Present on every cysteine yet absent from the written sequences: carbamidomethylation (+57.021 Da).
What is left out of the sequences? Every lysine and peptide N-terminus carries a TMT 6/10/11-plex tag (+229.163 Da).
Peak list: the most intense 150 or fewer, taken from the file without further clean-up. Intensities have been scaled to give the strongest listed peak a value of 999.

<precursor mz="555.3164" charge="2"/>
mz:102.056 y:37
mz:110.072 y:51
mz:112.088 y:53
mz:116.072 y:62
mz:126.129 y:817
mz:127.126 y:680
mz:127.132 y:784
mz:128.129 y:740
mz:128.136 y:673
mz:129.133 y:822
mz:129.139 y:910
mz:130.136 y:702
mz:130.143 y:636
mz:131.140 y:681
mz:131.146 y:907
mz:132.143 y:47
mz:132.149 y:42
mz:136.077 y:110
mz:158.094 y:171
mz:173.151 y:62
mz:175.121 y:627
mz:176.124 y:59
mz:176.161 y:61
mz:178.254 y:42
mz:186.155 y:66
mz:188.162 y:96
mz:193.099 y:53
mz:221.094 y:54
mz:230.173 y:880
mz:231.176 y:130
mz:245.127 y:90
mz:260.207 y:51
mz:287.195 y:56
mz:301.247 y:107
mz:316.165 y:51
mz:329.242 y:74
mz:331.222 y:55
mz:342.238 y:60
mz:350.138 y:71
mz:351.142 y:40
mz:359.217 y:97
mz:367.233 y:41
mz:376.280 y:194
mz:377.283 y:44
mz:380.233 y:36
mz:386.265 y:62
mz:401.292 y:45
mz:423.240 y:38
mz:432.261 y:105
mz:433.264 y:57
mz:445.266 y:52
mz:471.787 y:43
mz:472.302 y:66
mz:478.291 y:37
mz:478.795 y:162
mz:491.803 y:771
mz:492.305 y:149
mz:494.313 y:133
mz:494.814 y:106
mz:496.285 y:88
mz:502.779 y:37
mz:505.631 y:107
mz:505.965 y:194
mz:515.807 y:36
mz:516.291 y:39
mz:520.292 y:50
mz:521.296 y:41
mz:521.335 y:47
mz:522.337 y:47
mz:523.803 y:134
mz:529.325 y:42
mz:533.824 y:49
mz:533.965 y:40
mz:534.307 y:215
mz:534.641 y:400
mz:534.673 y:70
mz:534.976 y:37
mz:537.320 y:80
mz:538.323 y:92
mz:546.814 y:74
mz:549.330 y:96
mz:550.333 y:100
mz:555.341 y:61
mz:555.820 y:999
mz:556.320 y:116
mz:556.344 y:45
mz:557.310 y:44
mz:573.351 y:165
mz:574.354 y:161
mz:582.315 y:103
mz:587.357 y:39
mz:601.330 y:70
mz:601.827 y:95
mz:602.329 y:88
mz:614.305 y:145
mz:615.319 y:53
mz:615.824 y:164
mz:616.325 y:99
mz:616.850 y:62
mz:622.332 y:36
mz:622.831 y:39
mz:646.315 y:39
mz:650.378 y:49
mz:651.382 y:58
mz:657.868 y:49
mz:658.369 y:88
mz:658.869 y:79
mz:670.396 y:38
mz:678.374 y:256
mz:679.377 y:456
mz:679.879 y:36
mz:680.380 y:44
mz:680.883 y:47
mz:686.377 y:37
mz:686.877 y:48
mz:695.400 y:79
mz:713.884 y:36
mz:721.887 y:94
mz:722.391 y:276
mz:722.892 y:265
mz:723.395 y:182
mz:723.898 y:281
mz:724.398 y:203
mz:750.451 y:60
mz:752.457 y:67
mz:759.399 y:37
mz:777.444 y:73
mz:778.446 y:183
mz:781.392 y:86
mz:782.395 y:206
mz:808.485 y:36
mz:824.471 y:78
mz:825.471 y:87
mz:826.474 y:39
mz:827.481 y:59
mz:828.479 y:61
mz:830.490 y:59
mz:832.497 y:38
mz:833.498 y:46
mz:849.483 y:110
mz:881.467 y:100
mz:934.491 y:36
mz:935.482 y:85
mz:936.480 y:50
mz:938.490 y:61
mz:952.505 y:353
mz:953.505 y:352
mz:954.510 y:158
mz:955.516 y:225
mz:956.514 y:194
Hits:
#1 VGYEVASR - near certain, 98%
PTMs: only the fixed ones | Calculated mass: 1108.6080 Da | Explained intensity: 48% | Bonds covered: 6 of 7 | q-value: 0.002 | Source protein: Aspartate ammonia-lyase (Dhaf_4355, B8FVF8) | Residues: 412-419 | Neutral mass: 1108.618 Da | Order not shown by the fragments: A6-S7
Assigned peaks: 175.12 [y(1)], 432.26 [y(4)], 781.39 [y(7)], 329.24 [b(1)], 386.27 [b(2)], 549.33 [b(3)], 678.37 [b(4)], 777.44 [b(5)], 158.09 [y(1)-NH3], 245.13 [y(2)-NH3], 316.17 [y(3)-NH3], 301.25 [a(1)], 521.34 [a(3)], 650.38 [a(4)], 102.06 [E immonium], 112.09 [R-NH3 immonium], 136.08 [Y immonium], 230.17 [intact tag], 126.13 [tag reporter], 127.13 [tag reporter], 127.13 [tag reporter], 128.13 [tag reporter], 128.14 [tag reporter], 129.13 [tag reporter], 129.14 [tag reporter], 130.14 [tag reporter], 130.14 [tag reporter], 131.14 [tag reporter], 131.15 [tag reporter], 132.14 [tag reporter M+1], 132.15 [tag reporter M+1], 176.12 [y(1) M+1], 231.18 [intact tag M+1], 433.26 [y(4) M+1]

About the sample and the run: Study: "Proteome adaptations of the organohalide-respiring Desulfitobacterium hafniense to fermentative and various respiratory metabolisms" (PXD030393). This sample is of Desulfitobacterium hafniense DCB-2 origin. Protein cleavage by trypsin. Precursors were fragmented using HCD; instrument: Orbitrap Fusion Lumos.